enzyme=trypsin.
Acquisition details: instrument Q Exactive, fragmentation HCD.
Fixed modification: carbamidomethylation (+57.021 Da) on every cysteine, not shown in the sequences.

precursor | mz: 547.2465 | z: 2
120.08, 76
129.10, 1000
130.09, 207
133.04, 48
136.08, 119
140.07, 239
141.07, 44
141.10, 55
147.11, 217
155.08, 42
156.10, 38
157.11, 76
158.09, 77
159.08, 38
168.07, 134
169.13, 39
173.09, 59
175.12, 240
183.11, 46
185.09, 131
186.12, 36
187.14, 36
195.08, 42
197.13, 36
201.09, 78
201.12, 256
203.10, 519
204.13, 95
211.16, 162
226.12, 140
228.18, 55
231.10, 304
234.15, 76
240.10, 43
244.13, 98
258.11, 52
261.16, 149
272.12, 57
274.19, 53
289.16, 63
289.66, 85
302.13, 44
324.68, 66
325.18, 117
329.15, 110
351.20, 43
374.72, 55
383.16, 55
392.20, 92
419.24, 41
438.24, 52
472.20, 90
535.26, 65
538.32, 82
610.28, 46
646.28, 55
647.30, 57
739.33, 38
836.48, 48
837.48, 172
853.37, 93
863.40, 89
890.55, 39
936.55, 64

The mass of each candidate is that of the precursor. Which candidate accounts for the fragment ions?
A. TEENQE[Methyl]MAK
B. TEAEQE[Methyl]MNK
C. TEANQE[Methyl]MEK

Which one? B, TEAEQE[Methyl]MNK. b and y ions matched: 3 for A, 7 for B and 4 for C.

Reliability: strong, 90%
Ions assigned:
y1	147.11
y2	261.16
y3	392.20
y4	535.26
y7	863.40
b2	231.10
b3	302.13
y1-H2O	129.10
y1-NH3	130.09
y2-NH3	244.13
y5-NH3	646.28
a2	203.10
AEQ internal	329.15
AEQE[Methyl] internal	472.20